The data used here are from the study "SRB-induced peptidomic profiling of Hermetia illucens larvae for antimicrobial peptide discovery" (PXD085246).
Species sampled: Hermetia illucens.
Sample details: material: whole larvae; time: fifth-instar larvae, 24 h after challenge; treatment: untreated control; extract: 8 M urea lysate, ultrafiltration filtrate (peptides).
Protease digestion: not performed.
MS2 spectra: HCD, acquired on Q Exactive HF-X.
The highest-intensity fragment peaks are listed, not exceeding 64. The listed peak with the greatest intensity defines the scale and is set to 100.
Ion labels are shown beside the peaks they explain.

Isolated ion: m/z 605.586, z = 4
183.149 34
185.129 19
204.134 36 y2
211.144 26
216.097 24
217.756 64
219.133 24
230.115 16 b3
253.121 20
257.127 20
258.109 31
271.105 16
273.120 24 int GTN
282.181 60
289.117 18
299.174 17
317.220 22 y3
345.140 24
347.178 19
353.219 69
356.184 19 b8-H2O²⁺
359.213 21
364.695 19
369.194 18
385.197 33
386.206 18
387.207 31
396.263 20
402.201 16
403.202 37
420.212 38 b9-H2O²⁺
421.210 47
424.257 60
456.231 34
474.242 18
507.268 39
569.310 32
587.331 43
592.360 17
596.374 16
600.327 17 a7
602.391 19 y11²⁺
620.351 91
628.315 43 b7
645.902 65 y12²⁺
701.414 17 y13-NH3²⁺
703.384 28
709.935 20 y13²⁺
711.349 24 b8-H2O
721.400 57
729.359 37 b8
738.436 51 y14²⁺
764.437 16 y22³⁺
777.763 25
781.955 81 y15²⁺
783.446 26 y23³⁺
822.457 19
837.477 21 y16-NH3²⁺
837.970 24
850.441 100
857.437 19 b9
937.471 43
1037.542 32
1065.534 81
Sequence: AGTNRGATQSGQSFGATRKILLGK [very high, 99%]
Modified residues: none | Matched intensity: 29% | Cleavages seen: 12 of 23 | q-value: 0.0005 | From protein: Transgelin (HERILL_LOCUS1192, A0A7R8UBU0) | Organism: Hermetia illucens | Precursor neutral mass: 2418.315 Da | Residues whose order the peaks leave open: N4-A7, F14-L21, G23-K24